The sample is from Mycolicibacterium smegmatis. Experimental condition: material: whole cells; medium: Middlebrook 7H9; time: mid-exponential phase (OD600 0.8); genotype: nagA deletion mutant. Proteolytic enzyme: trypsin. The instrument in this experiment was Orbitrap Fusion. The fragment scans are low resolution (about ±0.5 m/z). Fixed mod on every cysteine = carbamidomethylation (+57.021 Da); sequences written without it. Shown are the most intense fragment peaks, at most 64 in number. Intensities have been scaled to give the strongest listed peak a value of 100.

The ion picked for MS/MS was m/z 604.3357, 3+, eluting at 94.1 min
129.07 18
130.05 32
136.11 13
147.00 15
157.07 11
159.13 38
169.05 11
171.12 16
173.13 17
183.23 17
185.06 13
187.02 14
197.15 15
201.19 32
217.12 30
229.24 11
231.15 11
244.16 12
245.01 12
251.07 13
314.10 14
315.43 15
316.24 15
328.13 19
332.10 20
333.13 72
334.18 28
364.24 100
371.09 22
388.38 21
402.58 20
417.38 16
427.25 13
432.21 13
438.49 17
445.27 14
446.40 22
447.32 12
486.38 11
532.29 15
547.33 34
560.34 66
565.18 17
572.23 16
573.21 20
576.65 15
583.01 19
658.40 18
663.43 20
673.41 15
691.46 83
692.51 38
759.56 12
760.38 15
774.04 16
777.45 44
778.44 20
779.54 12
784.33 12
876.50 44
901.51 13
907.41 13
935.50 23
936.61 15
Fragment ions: 147.00 y(1) | 333.13 y(2) | 446.40 y(3) | 547.33 y(4) | 777.45 y(6) | 876.50 y(7) | 364.24 b(3) | 231.15 b(4)^2+ | 560.34 b(5) | 691.46 b(6) | 935.50 b(8) | 129.07 y(1)-18 | 130.05 y(1)-17 | 658.40 y(5)-18 | 760.38 y(6)-17 | 673.41 b(6)-18 | 663.43 a(6) | 159.13 imm W | 692.51 b(6) 13C | 778.44 y(6) 13C | 936.61 b(8) 13C
Candidates, best first:
- LLHPVMPFVTETLWK (prob. 99%)
PTMs: none | Molecular formula: C88H135N19O20S | Mass error: +0.1 ppm | Explained intensity: 52% | Backbone bonds with an ion: 10 of 14 | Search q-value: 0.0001 | Protein match: Valine--tRNA ligase (valS, I7G5N8) | Neutral mass: 1809.985 Da